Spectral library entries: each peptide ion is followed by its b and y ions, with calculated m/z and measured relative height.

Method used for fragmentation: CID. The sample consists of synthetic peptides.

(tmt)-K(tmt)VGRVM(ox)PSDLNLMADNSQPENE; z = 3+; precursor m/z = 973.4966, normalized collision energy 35
<pre>
488.1987 ... 18 "y4+"
573.3651 ... 1 "b6++"
722.9210 ... 8 "b9++"
779.4630 ... 3 "b10++"
817.3323 ... 1 "y7+"
836.4844 ... 7 "b11++"
893.0265 ... 7 "b12++"
932.3592 ... 1 "y8+"
958.5468 ... 5 "b13++"
994.0653 ... 8 "b14++"
1003.3963 ... 1 "y9+"
1051.5787 ... 20 "b15++"
1108.6002 ... 7 "b16++"
1134.4368 ... 2 "y10+"
1152.1162 ... 7 "b17++"
1216.1455 ... 100 "b18++"
1329.1932 ... 2 "b20++"
1329.8077 ... 3 "b8+"
1444.8346 ... 1 "b9+"
</pre>

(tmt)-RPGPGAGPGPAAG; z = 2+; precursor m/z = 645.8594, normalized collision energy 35
<pre>
315.1663 ... 4 "y4+"
372.1878 ... 2 "y5+"
383.2321 ... 3 "b6++"
386.2713 ... 29 "b1+"
411.7428 ... 6 "b7++"
460.2692 ... 2 "b8++"
469.2405 ... 19 "y6+"
483.3241 ... 2 "b2+"
488.7799 ... 17 "b9++"
526.2620 ... 10 "y7+"
537.3063 ... 16 "b10++"
540.3455 ... 3 "b3+"
572.8249 ... 100 "b11++"
597.2991 ... 40 "y8+"
608.3434 ... 72 "b12++"
654.3206 ... 1 "y9+"
694.4198 ... 3 "b5+"
751.3734 ... 9 "y10+"
765.4569 ... 8 "b6+"
808.3948 ... 5 "y11+"
822.4783 ... 23 "b7+"
905.4476 ... 61 "y12+"
919.5311 ... 2 "b8+"
976.5526 ... 13 "b9+"
1144.6425 ... 1 "b11+"
</pre>

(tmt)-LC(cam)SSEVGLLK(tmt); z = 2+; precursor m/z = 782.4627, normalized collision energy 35
<pre>
343.2543 ... 39 "b1+"
376.2757 ... 100 "y1+"
444.2918 ... 12 "y6++"
487.8078 ... 3 "y7++"
489.3598 ... 33 "y2+"
503.2849 ... 23 "b2+"
590.3170 ... 14 "b3+"
602.4438 ... 14 "y3+"
659.4653 ... 82 "y4+"
677.3490 ... 23 "b4+"
758.5338 ... 48 "y5+"
806.3916 ... 61 "b5+"
887.5764 ... 17 "y6+"
905.4600 ... 52 "b6+"
962.4814 ... 26 "b7+"
974.6083 ... 18 "y7+"
1061.6404 ... 26 "y8+"
1075.5656 ... 44 "b8+"
1188.6495 ... 83 "b9+"
1221.6710 ... 83 "y9+"
</pre>

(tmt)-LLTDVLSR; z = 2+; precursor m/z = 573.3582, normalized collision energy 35
<pre>
175.1190 ... 4 "y1+"
343.2543 ... 12 "b1+"
375.2350 ... 2 "y3+"
456.3383 ... 11 "b2+"
474.3035 ... 94 "y4+"
557.3860 ... 4 "b3+"
589.3304 ... 3 "y5+"
672.4130 ... 100 "b4+"
690.3781 ... 9 "y6+"
771.4814 ... 19 "b5+"
803.4622 ... 20 "y7+"
884.5654 ... 14 "b6+"
971.5975 ... 8 "b7+"
</pre>

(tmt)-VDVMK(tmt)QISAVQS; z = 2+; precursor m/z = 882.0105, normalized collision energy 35
<pre>
329.2386 ... 3 "b1+"
444.2656 ... 15 "b2+"
543.3340 ... 4 "b3+"
580.3491 ... 13 "b6++"
604.3301 ... 1 "y6+"
636.8911 ... 9 "b7++"
674.3745 ... 4 "b4+"
680.4072 ... 35 "b8++"
715.9257 ... 53 "b9++"
732.3887 ... 2 "y7+"
765.4599 ... 87 "b10++"
829.4892 ... 100 "b11++"
1031.6323 ... 4 "b5+"
1089.6465 ... 3 "y8+"
1159.6909 ... 3 "b6+"
1220.6870 ... 3 "y9+"
1272.7750 ... 5 "b7+"
1319.7555 ... 7 "y10+"
1359.8070 ... 2 "b8+"
1430.8441 ... 2 "b9+"
1434.7823 ... 2 "y11+"
1529.9126 ... 2 "b10+"
</pre>

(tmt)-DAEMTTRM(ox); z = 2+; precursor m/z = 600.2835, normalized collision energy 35
<pre>
345.1971 ... 33 "b1+"
517.7606 ... 100 "b7++"
545.2769 ... 33 "b3+"
655.2902 ... 17 "y5+"
855.3699 ... 17 "y7+"
</pre>

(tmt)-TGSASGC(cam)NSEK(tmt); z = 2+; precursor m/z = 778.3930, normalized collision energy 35
<pre>
331.2179 ... 17 "b1+"
376.2757 ... 93 "y1+"
388.2393 ... 24 "b2+"
433.7156 ... 4 "y5++"
462.2263 ... 5 "y6++"
475.2714 ... 74 "b3+"
505.3183 ... 34 "y2+"
505.7423 ... 2 "y7++"
546.3085 ... 67 "b4+"
584.7769 ... 4 "y9++"
592.3503 ... 64 "y3+"
633.3405 ... 62 "b5+"
690.3620 ... 41 "b6+"
706.3933 ... 60 "y4+"
850.3926 ... 28 "b7+"
866.4240 ... 23 "y5+"
923.4454 ... 83 "y6+"
964.4355 ... 34 "b8+"
1010.4774 ... 99 "y7+"
1051.4675 ... 16 "b9+"
1081.5145 ... 38 "y8+"
1168.5465 ... 19 "y9+"
1180.5101 ... 100 "b10+"
1225.5680 ... 77 "y10+"
</pre>

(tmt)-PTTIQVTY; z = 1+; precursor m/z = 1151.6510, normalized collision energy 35
<pre>
428.2707 ... 6 "b2+"
529.3184 ... 21 "b3+"
642.4024 ... 35 "b4+"
770.4610 ... 96 "b5+"
825.4352 ... 7 "y7+"
869.5294 ... 100 "b6+"
970.5771 ... 59 "b7+"
</pre>